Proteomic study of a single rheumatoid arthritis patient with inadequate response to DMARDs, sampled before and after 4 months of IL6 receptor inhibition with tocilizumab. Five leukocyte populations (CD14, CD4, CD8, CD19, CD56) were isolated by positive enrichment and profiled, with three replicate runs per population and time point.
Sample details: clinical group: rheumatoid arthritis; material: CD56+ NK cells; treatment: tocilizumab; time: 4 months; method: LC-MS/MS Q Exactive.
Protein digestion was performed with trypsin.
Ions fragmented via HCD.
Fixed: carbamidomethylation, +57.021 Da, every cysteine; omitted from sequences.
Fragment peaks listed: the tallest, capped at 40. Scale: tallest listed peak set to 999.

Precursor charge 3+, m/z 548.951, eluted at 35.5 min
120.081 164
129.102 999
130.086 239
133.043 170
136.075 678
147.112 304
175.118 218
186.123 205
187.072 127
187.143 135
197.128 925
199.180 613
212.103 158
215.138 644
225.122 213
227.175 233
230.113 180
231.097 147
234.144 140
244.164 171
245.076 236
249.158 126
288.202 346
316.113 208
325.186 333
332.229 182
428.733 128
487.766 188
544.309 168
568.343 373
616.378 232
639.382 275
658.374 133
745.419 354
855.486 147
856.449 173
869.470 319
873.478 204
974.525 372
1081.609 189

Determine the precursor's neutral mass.
1643.831 Da, the result of (m/z minus 1.00728) times 3.

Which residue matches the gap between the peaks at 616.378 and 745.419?
Between the peaks lies a gap of 129.041, matching glutamate (E), for which the residue mass is 129.043.

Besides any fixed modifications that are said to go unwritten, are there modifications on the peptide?
Negative.

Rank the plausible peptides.
ELEDALTQEANVGKK (0.99)

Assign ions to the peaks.
129.102 y1-H2O, 130.086 y1-NH3, 147.112 y1, 215.138 a2, 225.122 b2-H2O, 316.113 int EDA, 332.229 y3, 428.733 y8-NH3++, 487.766 y9++, 544.309 y10++, 616.378 y6, 745.419 y7, 856.449 y8-NH3, 873.478 y8, 974.525 y9

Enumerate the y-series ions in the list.
y1, y3, y6, y7, y8, y9 and y10.

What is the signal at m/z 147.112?
That's y1 at m/z 147.112, in other words the last residue (K), charge 1+.